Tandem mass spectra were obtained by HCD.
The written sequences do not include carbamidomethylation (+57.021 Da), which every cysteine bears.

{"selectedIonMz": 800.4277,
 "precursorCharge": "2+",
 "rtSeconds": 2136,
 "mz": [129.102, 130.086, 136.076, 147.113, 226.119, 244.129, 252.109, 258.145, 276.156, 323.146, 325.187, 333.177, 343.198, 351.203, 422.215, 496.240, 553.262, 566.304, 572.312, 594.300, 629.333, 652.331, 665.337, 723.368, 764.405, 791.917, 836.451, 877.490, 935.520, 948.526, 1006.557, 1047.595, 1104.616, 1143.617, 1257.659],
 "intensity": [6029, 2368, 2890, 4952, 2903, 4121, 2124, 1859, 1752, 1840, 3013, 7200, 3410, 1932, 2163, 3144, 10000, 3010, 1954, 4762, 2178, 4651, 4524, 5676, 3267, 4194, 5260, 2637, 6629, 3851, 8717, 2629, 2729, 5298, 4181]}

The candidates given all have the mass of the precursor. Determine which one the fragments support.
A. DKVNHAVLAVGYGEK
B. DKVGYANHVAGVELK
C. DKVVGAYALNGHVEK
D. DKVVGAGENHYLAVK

The answer is A.

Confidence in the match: 0.99
What each peak is:
- y1-H2O, 129.102
- y1-NH3, 130.086
- imm Y, 136.076
- y1, 147.113
- b2-H2O, 226.119
- b2, 244.129
- internal NH, 252.109
- y2-H2O, 258.145
- y2, 276.156
- internal NHA, 323.146
- b3-H2O, 325.187
- y3, 333.177
- b3, 343.198
- internal VNHA, 422.215
- y4, 496.240
- y5, 553.262
- a5, 566.304
- y11^2, 572.312
- b5, 594.300
- y12^2, 629.333
- y6, 652.331
- b6, 665.337
- y7, 723.368
- b7, 764.405
- precursor-NH3^2, 791.917
- y8, 836.451
- b8, 877.490
- y9, 935.520
- b9, 948.526
- y10, 1006.557
- b10, 1047.595
- b11, 1104.616
- y11, 1143.617
- y12, 1257.659